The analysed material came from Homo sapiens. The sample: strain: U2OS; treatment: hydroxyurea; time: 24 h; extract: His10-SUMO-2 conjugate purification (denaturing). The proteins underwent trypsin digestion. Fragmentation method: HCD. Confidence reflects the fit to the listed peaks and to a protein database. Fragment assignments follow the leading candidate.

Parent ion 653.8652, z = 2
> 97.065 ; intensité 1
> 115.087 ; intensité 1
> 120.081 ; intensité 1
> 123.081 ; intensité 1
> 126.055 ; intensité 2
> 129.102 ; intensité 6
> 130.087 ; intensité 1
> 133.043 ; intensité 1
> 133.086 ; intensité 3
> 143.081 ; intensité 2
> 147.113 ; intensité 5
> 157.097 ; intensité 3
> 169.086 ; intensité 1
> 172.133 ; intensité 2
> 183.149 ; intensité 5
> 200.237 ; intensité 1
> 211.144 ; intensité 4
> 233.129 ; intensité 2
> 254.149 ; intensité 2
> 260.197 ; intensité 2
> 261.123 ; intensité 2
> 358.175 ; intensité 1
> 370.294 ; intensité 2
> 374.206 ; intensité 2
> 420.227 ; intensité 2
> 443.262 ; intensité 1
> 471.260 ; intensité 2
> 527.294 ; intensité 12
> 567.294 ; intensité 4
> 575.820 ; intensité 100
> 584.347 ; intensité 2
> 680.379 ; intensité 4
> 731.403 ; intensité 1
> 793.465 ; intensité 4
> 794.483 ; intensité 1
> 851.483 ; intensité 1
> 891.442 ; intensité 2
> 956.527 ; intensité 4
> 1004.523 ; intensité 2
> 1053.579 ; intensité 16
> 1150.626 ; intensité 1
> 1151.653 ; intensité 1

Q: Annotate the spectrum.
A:
| m/z | ion |
|---|---|
| 120.08 | Imm-F |
| 129.10 | a1 |
| 130.09 | y1-NH3 |
| 133.04 | Imm-C(cam) |
| 147.11 | y1 |
| 157.10 | b1 |
| 233.13 | int. PY-CO |
| 254.15 | b2 |
| 260.20 | y2 |
| 261.12 | int. PY |
| 358.18 | int. PPY |
| 374.21 | int. PYL |
| 420.23 | y3 |
| 471.26 | int. PPYL |
| 527.29 | y8^2 |
| 567.29 | y4 |
| 575.82 | y9^2 |
| 584.35 | int. PPYLI |
| 680.38 | y5 |
| 793.47 | y6 |
| 956.53 | y7 |
| 1053.58 | y8 |
| 1150.63 | y9 |

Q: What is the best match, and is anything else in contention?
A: (carb)-LPPYLIFC(cam)IK (99%)

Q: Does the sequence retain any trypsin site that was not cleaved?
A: None present.